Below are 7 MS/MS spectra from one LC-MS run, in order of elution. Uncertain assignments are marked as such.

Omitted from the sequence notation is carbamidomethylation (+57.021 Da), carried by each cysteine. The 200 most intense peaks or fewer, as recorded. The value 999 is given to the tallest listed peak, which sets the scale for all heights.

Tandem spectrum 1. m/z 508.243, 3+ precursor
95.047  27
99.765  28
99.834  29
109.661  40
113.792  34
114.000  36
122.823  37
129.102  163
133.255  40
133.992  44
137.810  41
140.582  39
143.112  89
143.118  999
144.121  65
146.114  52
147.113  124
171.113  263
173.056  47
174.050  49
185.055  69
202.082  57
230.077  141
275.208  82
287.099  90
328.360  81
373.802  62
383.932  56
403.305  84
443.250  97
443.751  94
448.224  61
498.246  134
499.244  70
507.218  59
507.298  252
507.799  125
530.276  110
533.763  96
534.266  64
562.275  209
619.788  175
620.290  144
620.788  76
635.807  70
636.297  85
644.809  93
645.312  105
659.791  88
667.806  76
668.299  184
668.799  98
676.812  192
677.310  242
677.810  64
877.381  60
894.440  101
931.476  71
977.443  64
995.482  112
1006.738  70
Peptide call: GLNDGATNM(ox)DDKKK
Conf.: almost certain
Backbone bonds with an ion: 9 of 13; Precursor neutral mass: 1521.707 Da
Fragment ions: 147.113 is y1 +K | 275.208 is y2 +K | 403.305 is y3 +K | 894.440 is y7 | 995.482 is y8 +T | 498.246 is y8++ | 533.763 is y9++ +A | 562.275 is y10++ +G | 619.788 is y11++ +D | 676.812 is y12++ +N | 171.113 is b2 +GL | 129.102 is y1-H2O | 530.276 is y10-CH4SO++ | 644.809 is y12-CH4SO++ | 667.806 is y12-H2O++ | 668.299 is y12-NH3++ | 143.118 is a2 | 173.056 is int DG | 202.082 is int ND-CO | 230.077 is int ND | 287.099 is int NDG | 144.121 is a2 iso1 | 534.266 is y9++ iso1 | 620.290 is y11++ iso1 | 620.788 is y11++ iso2 | 645.312 is y12-CH4SO++ iso1 | 668.799 is y12-NH3++ iso1 | 677.310 is y12++ iso1 | 677.810 is y12++ iso2

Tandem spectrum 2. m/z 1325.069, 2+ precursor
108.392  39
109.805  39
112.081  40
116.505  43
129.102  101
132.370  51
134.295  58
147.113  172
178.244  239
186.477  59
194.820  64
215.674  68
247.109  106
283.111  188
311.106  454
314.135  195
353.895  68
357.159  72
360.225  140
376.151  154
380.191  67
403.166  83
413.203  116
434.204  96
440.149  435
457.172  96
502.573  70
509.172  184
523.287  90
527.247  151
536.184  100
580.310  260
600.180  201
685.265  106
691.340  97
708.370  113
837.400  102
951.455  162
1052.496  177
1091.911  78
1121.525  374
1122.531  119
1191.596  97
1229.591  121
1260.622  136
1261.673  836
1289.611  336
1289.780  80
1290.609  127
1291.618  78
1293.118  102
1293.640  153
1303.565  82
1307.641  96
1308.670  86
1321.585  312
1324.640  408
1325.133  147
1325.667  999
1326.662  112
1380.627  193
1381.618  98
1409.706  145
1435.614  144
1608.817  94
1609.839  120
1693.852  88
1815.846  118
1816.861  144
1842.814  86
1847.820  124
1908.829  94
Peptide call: M(ox)YECLPTDVNPTCTNEQGYNVK
Conf.: almost certain
Backbone bonds with an ion: 10 of 21; Precursor neutral mass: 2648.123 Da
Fragment ions: 147.113 is y1 +K | 360.225 is y3 +NV | 523.287 is y4 +Y | 580.310 is y5 +G | 708.370 is y6 +Q | 951.455 is y8 +NE | 1052.496 is y9 +T | 311.106 is b2 +M(ox)Y | 440.149 is b3 +E | 600.180 is b4 +C | 129.102 is y1-H2O | 691.340 is y6-NH3 | 247.109 is b2-CH4SO | 376.151 is b3-CH4SO | 536.184 is b4-CH4SO | 283.111 is a2 | 314.135 is int PTD | 403.166 is int ECL | 413.203 is int PTDV | 434.204 is int GYNV | 527.247 is int PTDVN

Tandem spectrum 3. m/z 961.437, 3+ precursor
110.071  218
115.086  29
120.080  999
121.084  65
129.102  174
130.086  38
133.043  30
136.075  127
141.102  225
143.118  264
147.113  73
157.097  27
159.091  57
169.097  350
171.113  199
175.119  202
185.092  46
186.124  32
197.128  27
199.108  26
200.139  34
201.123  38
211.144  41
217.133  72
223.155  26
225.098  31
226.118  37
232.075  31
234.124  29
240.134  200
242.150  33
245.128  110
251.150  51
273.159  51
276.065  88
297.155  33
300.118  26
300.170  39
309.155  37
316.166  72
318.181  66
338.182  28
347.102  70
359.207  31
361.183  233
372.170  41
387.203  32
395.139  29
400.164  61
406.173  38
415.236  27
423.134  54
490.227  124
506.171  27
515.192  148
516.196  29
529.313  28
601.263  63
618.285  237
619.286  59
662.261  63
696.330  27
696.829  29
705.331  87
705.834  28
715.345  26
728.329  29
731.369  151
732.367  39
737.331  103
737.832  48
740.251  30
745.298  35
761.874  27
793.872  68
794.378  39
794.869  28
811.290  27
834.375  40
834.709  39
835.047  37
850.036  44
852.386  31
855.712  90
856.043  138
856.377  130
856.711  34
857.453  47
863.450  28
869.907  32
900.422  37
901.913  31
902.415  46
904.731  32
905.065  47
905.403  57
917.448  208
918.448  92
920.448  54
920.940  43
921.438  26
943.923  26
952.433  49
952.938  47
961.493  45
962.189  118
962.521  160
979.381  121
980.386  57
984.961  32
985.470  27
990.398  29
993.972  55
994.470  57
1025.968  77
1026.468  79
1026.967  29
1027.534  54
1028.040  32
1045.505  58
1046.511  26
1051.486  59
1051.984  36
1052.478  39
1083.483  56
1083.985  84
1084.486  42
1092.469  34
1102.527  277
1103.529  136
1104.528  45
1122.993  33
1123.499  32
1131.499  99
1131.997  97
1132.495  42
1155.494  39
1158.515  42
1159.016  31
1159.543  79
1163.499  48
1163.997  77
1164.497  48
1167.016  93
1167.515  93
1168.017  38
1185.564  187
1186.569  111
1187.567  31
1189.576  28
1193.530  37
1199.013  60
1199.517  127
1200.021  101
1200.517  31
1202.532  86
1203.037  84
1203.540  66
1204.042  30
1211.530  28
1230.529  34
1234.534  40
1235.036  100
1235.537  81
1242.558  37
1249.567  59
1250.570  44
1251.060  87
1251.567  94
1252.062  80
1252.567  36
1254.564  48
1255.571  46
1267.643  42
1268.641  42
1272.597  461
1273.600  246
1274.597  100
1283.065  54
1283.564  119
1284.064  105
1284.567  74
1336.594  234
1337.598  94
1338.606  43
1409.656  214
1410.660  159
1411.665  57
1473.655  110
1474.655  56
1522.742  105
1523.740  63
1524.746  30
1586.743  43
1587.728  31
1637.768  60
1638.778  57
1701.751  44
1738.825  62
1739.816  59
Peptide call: GIFPAACDFTTDLHSM(ox)GQWIQEGER
Conf.: almost certain
Backbone bonds with an ion: 22 of 24; Protein match: Glucose-6-phosphate isomerase (pgi, A0A2G9IE43); Precursor neutral mass: 2881.289 Da
Fragment ions: 175.119 is y1 +R | 361.183 is y3 +GE | 490.227 is y4 +E | 618.285 is y5 +Q | 731.369 is y6 +I | 917.448 is y7 +W | 1045.505 is y8 +Q | 1102.527 is y9 +G | 1249.567 is y10 +M(ox) | 1336.594 is y11 +S | 1473.655 is y12 +H | 737.331 is y12++ | 1586.743 is y13 +L | 793.872 is y13++ | 1701.751 is y14 +D | 901.913 is y15++ +T | 952.433 is y16++ +T | 1025.968 is y17++ +F | 1083.483 is y18++ +D | 1163.499 is y19++ +C | 1199.013 is y20++ +A | 1234.534 is y21++ +A | 1283.065 is y22++ +P | 855.712 is y22+++ | 904.731 is y23+++ +F | 171.113 is b2 +GI | 318.181 is b3 +F | 415.236 is b4 +P | 601.263 is y5-NH3 | 900.422 is y7-NH3 | 1185.564 is y10-CH4SO | 1272.597 is y11-CH4SO | 1409.656 is y12-CH4SO | 705.331 is y12-CH4SO++ | 728.329 is y12-H2O++ | 1522.742 is y13-CH4SO | 761.874 is y13-CH4SO++ | 1637.768 is y14-CH4SO | 1738.825 is y15-CH4SO | 869.907 is y15-CH4SO++ | 943.923 is y16-NH3++ | 993.972 is y17-CH4SO++ | 1051.486 is y18-CH4SO++ | 1131.499 is y19-CH4SO++ | 1167.016 is y20-CH4SO++ | 1202.532 is y21-CH4SO++ | 1251.060 is y22-CH4SO++ | 300.170 is b3-H2O | 143.118 is a2 | 141.102 is int PA-CO | 169.097 is int PA | 217.133 is int FP-CO | 223.155 is int LH-CO | 225.098 is int HS | 232.075 is int AC | 240.134 is int PAA | 242.150 is int IQ | 245.128 is int FP | 251.150 is int LH | 276.065 is int CD | 316.166 is int FPA | 338.182 is int LHS | 347.102 is int ACD | 387.203 is int FPAA | 400.164 is int PAAC | 423.134 is int CDF | 515.192 is int PAACD | 662.261 is int PAACDF | 110.071 is immonium H | 120.080 is immonium F | 133.043 is immonium C(cam) | 159.091 is immonium W | 121.084 is immonium F iso1 | 516.196 is int PAACD iso1 | 619.286 is y5 iso1 | 705.834 is y12-CH4SO++ iso1 | 732.367 is y6 iso1 | 737.832 is y12++ iso1 | 794.378 is y13++ iso1 | 856.043 is y22+++ iso1 | 856.377 is y22+++ iso2 | 856.711 is y22+++ iso3 | 902.415 is y15++ iso1 | 905.065 is y23+++ iso1 | 905.403 is y23+++ iso2 | 918.448 is y7 iso1 | 952.938 is y16++ iso1 | 994.470 is y17-CH4SO++ iso1 | 1026.468 is y17++ iso1 | 1026.967 is y17++ iso2 | 1046.511 is y8 iso1 | 1051.984 is y18-CH4SO++ iso1 | 1052.478 is y18-CH4SO++ iso2 | 1083.985 is y18++ iso1 | 1084.486 is y18++ iso2 | 1103.529 is y9 iso1 | 1104.528 is y9 iso2 | 1131.997 is y19-CH4SO++ iso1 | 1132.495 is y19-CH4SO++ iso2 | 1163.997 is y19++ iso1 | 1164.497 is y19++ iso2 | 1167.515 is y20-CH4SO++ iso1 | 1168.017 is y20-CH4SO++ iso2 | 1186.569 is y10-CH4SO iso1 | 1187.567 is y10-CH4SO iso2 | 1199.517 is y20++ iso1 | 1200.021 is y20++ iso2 | 1200.517 is y20++ iso3 | 1203.037 is y21-CH4SO++ iso1 | 1203.540 is y21-CH4SO++ iso2 | 1204.042 is y21-CH4SO++ iso3 | 1235.036 is y21++ iso1 | 1235.537 is y21++ iso2 | 1250.570 is y10 iso1 | 1251.567 is y22-CH4SO++ iso1 | 1252.062 is y22-CH4SO++ iso2 | 1252.567 is y22-CH4SO++ iso3 | 1273.600 is y11-CH4SO iso1 | 1274.597 is y11-CH4SO iso2 | 1283.564 is y22++ iso1 | 1284.064 is y22++ iso2 | 1284.567 is y22++ iso3 | 1337.598 is y11 iso1 | 1338.606 is y11 iso2 | 1410.660 is y12-CH4SO iso1 | 1411.665 is y12-CH4SO iso2 | 1474.655 is y12 iso1 | 1523.740 is y13-CH4SO iso1 | 1524.746 is y13-CH4SO iso2 | 1638.778 is y14-CH4SO iso1 | 1739.816 is y15-CH4SO iso1

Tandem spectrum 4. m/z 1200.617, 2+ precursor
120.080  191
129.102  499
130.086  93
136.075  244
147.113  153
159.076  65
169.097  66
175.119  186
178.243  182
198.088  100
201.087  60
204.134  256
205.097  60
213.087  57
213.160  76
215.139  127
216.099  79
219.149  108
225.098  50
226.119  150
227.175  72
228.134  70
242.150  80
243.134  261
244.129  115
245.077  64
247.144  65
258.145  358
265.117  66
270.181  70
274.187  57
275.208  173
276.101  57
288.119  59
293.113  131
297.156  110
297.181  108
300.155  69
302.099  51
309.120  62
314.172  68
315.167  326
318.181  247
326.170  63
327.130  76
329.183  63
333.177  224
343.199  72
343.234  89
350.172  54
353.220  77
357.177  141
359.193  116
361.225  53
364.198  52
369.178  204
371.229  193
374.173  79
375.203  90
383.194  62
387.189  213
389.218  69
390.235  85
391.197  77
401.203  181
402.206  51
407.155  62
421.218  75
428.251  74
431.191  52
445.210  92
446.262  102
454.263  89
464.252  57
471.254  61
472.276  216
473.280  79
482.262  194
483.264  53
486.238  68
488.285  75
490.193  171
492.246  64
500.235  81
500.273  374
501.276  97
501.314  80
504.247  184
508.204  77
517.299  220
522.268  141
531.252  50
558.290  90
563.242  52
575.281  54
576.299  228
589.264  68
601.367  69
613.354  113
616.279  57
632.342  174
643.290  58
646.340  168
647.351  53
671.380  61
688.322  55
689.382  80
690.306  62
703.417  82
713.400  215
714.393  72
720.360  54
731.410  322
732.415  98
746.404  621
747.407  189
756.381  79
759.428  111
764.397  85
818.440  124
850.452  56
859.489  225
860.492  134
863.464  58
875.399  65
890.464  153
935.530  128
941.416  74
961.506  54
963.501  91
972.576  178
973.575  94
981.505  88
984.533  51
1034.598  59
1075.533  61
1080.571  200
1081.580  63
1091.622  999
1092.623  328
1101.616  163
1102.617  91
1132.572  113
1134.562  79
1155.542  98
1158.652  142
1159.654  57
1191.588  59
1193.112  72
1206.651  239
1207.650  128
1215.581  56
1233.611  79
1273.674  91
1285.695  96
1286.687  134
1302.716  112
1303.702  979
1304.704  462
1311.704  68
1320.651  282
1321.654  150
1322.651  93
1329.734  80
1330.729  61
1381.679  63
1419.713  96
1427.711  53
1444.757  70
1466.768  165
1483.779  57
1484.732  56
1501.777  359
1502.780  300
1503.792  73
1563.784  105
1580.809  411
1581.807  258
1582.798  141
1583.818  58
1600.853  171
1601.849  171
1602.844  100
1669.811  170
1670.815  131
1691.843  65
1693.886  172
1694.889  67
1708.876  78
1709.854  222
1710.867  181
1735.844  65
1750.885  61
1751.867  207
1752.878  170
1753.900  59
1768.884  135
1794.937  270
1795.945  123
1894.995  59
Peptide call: FGLADKVSYVSTGGGAMLEAIEGK
Conf.: highly likely
Backbone bonds with an ion: 20 of 23; Protein match: Phosphoglycerate kinase (pgk, A0A2D3L615); Precursor neutral mass: 2399.219 Da
Fragment ions: 147.113 is y1 +K | 204.134 is y2 +G | 333.177 is y3 +E | 446.262 is y4 +I | 517.299 is y5 +A | 646.340 is y6 +E | 759.428 is y7 +L | 890.464 is y8 +M | 961.506 is y9 +A | 1132.572 is y12 +GGG | 1233.611 is y13 +T | 1320.651 is y14 +S | 1419.713 is y15 +V | 1669.811 is y17 +SY | 1768.884 is y18 +V | 205.097 is b2 +FG | 318.181 is b3 +L | 389.218 is b4 +A | 504.247 is b5 +D | 632.342 is b6 +K | 731.410 is b7 +V | 818.440 is b8 +S | 981.505 is b9 +Y | 1080.571 is b10 +V | 720.360 is b15++ | 129.102 is y1-H2O | 130.086 is y1-NH3 | 315.167 is y3-H2O | 428.251 is y4-H2O | 500.273 is y5-NH3 | 1750.885 is y18-H2O | 1751.867 is y18-NH3 | 486.238 is b5-H2O | 713.400 is b7-H2O | 963.501 is b9-H2O | 361.225 is a4 | 703.417 is a7 | 198.088 is int TGG-H2O | 216.099 is int TGG | 242.150 is int GLA | 300.155 is int LAD | 314.172 is int LEA | 343.199 is int DKV | 350.172 is int VSY | 357.177 is int GLAD | 374.173 is int MLE | 445.210 is int AMLE | 120.080 is immonium F | 136.075 is immonium Y | 501.276 is y5-NH3 iso1 | 732.415 is b7 iso1 | 1081.580 is b10 iso1 | 1321.654 is y14 iso1 | 1322.651 is y14 iso2 | 1670.815 is y17 iso1 | 1752.878 is y18-NH3 iso1
Probable second peptide in the scan: YEDTVTINYPNGVGTIYQVVR (2+), giving 175.119 is y1 | 274.187 is y2 | 293.113 is b2 | 501.314 is y4 | 935.530 is y8 | 1034.598 is y9 | 1091.622 is y10 | 1302.716 is y12

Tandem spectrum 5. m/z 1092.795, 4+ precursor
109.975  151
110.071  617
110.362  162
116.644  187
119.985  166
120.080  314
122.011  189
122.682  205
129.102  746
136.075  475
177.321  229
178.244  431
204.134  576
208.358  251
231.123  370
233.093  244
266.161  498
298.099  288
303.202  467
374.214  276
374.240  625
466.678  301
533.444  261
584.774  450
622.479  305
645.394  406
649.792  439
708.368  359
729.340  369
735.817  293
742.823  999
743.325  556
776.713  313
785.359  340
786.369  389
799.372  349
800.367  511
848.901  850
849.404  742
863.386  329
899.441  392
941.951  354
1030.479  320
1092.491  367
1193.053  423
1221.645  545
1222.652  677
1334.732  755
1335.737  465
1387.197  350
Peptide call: KHCGVFDVSHMGEIVVSGNEAEKFVNYIFTNDVTGLAVGK
Conf.: highly likely
Backbone bonds with an ion: 13 of 39; Protein match: Aminomethyltransferase (gcvT, A0A246ET92); Precursor neutral mass: 4367.151 Da
Fragment ions: 204.134 is y2 +GK | 303.202 is y3 +V | 374.240 is y4 +A | 645.394 is y7 +TGL | 1221.645 is y12 | 1334.732 is y13 +I | 266.161 is b2 +KH | 1030.479 is b9 | 649.792 is b11++ +HM | 742.823 is b13++ +GE | 799.372 is b14++ +I | 848.901 is b15++ +V | 941.951 is b17++ +VS | 129.102 is y1-H2O | 298.099 is int HC | 110.071 is immonium H | 120.080 is immonium F | 136.075 is immonium Y | 743.325 is b13++ iso1 | 849.404 is b15++ iso1 | 1222.652 is y12 iso1 | 1335.737 is y13 iso1

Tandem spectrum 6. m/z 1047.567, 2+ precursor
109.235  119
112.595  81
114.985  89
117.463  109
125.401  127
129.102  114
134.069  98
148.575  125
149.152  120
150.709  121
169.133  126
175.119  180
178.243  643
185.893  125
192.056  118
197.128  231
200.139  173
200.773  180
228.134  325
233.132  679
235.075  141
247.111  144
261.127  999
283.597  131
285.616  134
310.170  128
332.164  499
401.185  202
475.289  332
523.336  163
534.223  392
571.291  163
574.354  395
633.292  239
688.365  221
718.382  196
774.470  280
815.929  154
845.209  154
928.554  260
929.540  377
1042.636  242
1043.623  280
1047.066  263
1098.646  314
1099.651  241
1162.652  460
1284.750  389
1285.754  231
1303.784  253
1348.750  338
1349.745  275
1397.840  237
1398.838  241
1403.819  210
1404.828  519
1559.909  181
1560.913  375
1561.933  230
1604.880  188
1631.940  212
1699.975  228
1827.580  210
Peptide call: M(ox)LASDVLSVAVM(ox)ASIVNTLK
Conf.: highly likely
Backbone bonds with an ion: 9 of 19; Precursor neutral mass: 2093.119 Da
Fragment ions: 475.289 is y4 | 574.354 is y5 +V | 774.470 is y7 +SI | 1162.652 is y11 | 1348.750 is y13 +SV | 1560.913 is y15 +VL | 261.127 is b2 +M(ox)L | 332.164 is b3 +A | 534.223 is b5 +SD | 633.292 is b6 +V | 129.102 is y1-H2O | 1098.646 is y11-CH4SO | 1284.750 is y13-CH4SO | 1397.840 is y14-CH4SO | 197.128 is b2-CH4SO | 401.185 is b4-H2O | 233.132 is a2 | 1099.651 is y11-CH4SO iso1 | 1285.754 is y13-CH4SO iso1 | 1349.745 is y13 iso1 | 1398.838 is y14-CH4SO iso1
Probable second peptide in the scan: NLSM(ox)AGVTFIIIKDEVLGR (2+), giving 175.119 is y1 | 228.134 is b2 | 688.365 is y6 | 929.540 is y8 | 1403.819 is y12 | 1559.909 is y14

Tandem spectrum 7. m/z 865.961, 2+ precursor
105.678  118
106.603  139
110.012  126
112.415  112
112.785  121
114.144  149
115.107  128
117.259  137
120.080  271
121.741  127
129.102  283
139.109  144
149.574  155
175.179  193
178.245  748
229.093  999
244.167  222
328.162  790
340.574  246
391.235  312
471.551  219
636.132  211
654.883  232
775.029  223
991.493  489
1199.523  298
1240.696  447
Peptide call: NNVVSLINLLEM(ox)MPK
Conf.: about even
Competing matches: NNVVSLINLLEMM(ox)PK - less likely
The doubt is over which residue is modified.
Protein match: UDP-glucose 4-epimerase (galE, A0A2D3LLG2); Precursor neutral mass: 1729.907 Da
Fragment ions, taking the likeliest candidate: 244.167 is y2 +PK | 991.493 is y8 | 229.093 is b2 +NN | 328.162 is b3 +V | 129.102 is y1-H2O | 1240.696 is y11-CH4SO

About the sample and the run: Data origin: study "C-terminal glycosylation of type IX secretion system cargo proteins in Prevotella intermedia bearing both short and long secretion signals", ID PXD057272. The sample originates from Prevotella intermedia ATCC 25611 = DSM 20706. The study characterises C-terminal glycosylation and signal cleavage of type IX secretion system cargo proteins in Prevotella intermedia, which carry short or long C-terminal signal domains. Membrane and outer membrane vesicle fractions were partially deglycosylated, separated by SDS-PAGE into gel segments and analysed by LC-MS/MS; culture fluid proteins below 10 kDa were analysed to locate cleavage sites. Recorded for this sample: strain: ATCC 25611; medium: brain-heart infusion and tryptic soy broth with hemin, vitamin K and cysteine; time: 24 h growth. Peptides were produced with trypsin as the protease. MS/MS acquired on Orbitrap Fusion Lumos.